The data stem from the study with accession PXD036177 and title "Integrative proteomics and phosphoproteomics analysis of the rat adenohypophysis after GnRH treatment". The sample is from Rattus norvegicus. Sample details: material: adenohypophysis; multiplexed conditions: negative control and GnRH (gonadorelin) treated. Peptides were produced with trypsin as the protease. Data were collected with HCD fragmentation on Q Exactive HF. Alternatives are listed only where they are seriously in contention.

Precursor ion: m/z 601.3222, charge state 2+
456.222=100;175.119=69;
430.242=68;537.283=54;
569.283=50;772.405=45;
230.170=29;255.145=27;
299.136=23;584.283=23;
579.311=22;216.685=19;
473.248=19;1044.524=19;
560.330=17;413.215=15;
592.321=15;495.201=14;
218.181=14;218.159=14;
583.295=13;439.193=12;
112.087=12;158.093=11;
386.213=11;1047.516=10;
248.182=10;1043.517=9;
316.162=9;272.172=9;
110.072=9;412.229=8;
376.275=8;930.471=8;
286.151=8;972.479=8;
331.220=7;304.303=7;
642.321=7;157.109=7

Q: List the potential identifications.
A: (+229.16)-TGATPN(+0.98)GTPR - confident, 99%

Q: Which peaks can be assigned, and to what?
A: 175.12 y1 | 430.24 y4 | 772.41 b6 | 230.17 whole tag | 255.15 y2-NH3 | 560.33 b4 | 413.22 y4-NH3 | 592.32 precursor-H2O++ | 112.09 imm. R-NH3 | 158.09 y1-NH3 | 272.17 y2 | 412.23 y4-H2O | 930.47 b8 | 331.22 b1 | 642.32 y6 | 157.11 y1-H2O

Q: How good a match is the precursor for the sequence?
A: The calculated m/z comes out at 601.3224, for an error of -0.3 ppm.